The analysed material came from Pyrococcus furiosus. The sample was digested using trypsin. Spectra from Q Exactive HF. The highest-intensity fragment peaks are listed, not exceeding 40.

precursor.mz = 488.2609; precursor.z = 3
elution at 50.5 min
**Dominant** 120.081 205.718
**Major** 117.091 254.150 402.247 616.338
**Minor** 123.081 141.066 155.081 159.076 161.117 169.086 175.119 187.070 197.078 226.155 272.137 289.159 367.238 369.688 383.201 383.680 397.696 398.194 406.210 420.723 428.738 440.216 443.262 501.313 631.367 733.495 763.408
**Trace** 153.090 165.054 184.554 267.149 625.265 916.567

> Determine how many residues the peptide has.
13 residues in total.

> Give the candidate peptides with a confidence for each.
ADPGVIFFDVINR
Posterior probability: 0.99

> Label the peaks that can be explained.
imm. F 120.081, int PG 155.081, a2 159.076, y1 175.119, b2 187.070, int PGV 254.150, y2-NH3 272.137, y2 289.159, y3 402.247, b5 440.216, y4 501.313, y5 616.338, y6 763.408

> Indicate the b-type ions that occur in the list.
b2 and b5.

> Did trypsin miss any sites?
None.

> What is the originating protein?
Vitamin B12-dependent ribonucleoside-diphosphate reductase (rnr, E7FHX6), residues 885 to 897.